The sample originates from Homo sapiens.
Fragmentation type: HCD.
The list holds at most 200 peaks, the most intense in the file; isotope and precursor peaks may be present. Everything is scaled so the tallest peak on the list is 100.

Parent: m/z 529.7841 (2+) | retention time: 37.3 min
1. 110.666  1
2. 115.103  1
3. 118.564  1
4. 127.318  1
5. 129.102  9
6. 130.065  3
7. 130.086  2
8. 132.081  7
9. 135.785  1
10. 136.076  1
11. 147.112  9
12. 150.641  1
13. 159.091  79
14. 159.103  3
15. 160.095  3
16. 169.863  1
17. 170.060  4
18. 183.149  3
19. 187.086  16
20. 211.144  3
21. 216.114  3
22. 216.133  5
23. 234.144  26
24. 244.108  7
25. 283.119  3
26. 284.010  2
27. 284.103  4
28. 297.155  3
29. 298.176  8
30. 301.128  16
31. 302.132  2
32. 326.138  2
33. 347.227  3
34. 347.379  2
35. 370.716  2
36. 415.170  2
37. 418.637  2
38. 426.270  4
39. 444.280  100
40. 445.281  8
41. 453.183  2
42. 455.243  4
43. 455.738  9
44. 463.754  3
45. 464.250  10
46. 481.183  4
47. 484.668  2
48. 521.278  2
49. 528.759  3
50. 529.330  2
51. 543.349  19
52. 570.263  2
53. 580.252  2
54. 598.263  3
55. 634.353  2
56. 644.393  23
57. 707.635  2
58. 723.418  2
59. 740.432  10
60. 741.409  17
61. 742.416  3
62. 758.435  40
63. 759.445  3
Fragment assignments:
y1	147.112
y2	234.144
y3	347.227
y4	444.280
y5	543.349
y6	644.393
y7	758.435
b3	301.128
b4	415.170
y1-H2O	129.102
y1-NH3	130.086
y2-H2O	216.133
y4-H2O	426.270
y7-H2O	740.432
y7-NH3	741.409
y7-H2O 2+	370.716
y8-H2O 2+	463.754
y8-NH3 2+	464.250
b3-H2O	283.119
b6-NH3	598.263
internal PI-CO	183.149
internal PI	211.144
internal GW-CO	216.114
internal GW	244.108
internal TVP	298.176
immonium W	159.091
immonium W isotope	160.095
b3 isotope	302.132
y4 isotope	445.281
y7-NH3 isotope	742.416
y7 isotope	759.445
Peptide matches:
1. GGWNTVPISK: 99%
Molecular formula: C48H75N13O14; Matched intensity: 82%; Residues the ladder does not order: G1-W3